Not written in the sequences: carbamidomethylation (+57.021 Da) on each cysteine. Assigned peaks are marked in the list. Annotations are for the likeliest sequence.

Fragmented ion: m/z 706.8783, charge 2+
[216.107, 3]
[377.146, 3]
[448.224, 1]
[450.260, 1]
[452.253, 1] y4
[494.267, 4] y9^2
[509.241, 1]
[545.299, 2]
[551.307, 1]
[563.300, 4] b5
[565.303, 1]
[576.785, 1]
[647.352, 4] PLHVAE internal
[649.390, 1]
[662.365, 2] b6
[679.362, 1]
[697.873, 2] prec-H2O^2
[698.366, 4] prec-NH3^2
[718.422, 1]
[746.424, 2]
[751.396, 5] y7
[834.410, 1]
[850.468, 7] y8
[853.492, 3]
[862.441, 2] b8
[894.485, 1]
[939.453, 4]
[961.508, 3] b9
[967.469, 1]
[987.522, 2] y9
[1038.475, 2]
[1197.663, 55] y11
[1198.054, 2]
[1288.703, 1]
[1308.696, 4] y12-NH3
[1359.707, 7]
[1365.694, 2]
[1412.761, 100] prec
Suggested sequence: SQPLHVAEVFTGK (prob. 0.99)
PTMs: none
Chemical formula: C64H101N17O19
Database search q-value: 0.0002
Observed mass: 1411.742 Da
Cleavage: one end was not made by the enzyme

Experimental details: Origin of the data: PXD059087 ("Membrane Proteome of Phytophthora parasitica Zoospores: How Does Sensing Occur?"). Source species: Phytophthora nicotianae. Sample conditions: material: zoospore flagella membrane fraction; time: zoospore stage; medium: V8 liquid medium, then 2% water agar for 7 days, zoospores released in water; extract: membrane-enriched (Mem-PER), SDS-PAGE gel band in-gel tryptic digest. The proteins underwent trypsin digestion. Spectra from timsTOF Pro.